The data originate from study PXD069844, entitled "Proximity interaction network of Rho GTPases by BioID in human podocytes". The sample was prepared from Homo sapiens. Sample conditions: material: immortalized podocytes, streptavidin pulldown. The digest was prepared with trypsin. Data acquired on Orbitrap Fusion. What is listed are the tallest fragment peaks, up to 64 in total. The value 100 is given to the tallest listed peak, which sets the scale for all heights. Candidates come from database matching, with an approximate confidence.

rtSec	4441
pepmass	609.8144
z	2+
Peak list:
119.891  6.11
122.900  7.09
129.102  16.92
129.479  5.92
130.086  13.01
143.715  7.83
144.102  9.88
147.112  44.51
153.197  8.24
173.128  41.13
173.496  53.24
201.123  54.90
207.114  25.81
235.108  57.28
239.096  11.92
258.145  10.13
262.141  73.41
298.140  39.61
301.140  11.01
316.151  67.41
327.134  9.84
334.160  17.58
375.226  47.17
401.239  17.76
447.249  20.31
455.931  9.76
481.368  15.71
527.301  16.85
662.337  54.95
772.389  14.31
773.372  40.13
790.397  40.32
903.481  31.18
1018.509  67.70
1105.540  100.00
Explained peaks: y1 +K = 147.112, y5 = 662.337, y6 +Q = 790.397, y7 +L = 903.481, y8 +D = 1018.509, y9 +S = 1105.540, b2 +LS = 201.123, b3 +D = 316.151, y1-H2O = 129.102, y1-NH3 = 130.086, y2-H2O = 258.145, y6-H2O = 772.389, y6-NH3 = 773.372, b3-H2O = 298.140, a2 = 173.128
Rank 1: LSDLQK(+58.01)EAEK
Confidence: 0.70
Next best: none close